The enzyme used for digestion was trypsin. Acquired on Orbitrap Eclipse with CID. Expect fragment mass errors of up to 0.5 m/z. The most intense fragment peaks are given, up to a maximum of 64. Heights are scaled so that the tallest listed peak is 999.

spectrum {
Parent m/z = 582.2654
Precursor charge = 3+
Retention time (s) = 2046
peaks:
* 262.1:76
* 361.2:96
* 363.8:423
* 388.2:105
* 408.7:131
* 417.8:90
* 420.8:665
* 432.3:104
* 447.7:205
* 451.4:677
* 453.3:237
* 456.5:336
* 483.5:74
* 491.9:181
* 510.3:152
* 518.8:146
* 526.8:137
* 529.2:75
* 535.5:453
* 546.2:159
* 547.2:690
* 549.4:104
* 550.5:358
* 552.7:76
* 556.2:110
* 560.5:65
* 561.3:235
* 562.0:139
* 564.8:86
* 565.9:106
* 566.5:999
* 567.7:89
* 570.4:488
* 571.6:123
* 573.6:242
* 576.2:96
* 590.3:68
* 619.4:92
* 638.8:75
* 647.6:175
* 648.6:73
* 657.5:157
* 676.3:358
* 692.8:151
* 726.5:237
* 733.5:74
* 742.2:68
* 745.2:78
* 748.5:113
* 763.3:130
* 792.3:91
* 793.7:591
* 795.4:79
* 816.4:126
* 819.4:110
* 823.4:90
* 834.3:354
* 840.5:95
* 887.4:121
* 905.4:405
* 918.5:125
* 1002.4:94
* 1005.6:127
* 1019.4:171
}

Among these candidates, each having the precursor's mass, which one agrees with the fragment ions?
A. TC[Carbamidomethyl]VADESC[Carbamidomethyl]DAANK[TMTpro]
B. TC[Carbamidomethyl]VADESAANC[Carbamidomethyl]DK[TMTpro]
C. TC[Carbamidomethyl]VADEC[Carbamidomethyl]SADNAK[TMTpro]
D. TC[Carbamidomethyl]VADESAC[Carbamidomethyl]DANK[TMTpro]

The answer is B. Matched b and y ion counts: 12 for A, 21 for B, 10 for C and 14 for D.

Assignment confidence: 99%
Annotated peaks:
ion	m/z
b2	262.1
b3	361.2
y3^2	363.8
b8-18^2	408.7
b8^2	417.8
y4^2	420.8
b4	432.3
y1	451.4
b9^2	453.3
y5^2	456.5
y6^2	491.9
b10^2	510.3
b5-18	529.2
y7^2	535.5
b5	547.2
y2	566.5
y2 M+1	567.7
b11^2	590.3
b12-18^2	638.8
y9^2	657.5
b6	676.3
y10^2	692.8
y3	726.5
y11-18^2	733.5
b7-18	745.2
b7	763.3
b8-18	816.4
y4-17	823.4
b8	834.3
y4	840.5
b9-18	887.4
b9	905.4
b10	1019.4